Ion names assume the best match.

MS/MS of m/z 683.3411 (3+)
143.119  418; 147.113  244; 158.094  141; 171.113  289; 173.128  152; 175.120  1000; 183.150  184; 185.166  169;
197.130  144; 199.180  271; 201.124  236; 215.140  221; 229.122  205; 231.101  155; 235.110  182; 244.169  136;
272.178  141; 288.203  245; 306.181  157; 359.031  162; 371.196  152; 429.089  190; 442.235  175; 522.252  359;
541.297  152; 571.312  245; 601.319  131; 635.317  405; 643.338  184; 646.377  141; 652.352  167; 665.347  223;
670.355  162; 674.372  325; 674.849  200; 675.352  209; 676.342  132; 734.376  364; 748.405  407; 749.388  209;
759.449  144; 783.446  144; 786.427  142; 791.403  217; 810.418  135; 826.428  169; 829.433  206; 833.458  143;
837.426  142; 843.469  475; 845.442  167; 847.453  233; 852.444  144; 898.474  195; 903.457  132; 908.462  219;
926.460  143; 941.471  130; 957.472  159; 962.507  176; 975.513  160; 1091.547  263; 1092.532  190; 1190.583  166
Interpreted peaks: y1 at 175.120, y2 at 288.203, y5 at 635.317, y6 at 748.405, y8 at 962.507, y9 at 1091.547, b2 at 171.113, b4 at 371.196, b5 at 442.235, b6 at 541.297, y1-NH3 at 158.094, a2 at 143.119
Interpretation: AVAEAVETGEEDVIM(+15.99)EALR - confident
Modifications: oxidation on M15
Precursor error: +11.5 ppm
Intensity explained: 28%
Stretches of unproven order: A1-V2, A3-E4, E7-E10, D12-V13, M15-A17

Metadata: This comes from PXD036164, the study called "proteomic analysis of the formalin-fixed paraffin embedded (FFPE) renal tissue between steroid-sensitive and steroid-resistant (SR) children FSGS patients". Sample species: Homo sapiens. Cleaved with trypsin. Acquisition: HCD on Q Exactive HF.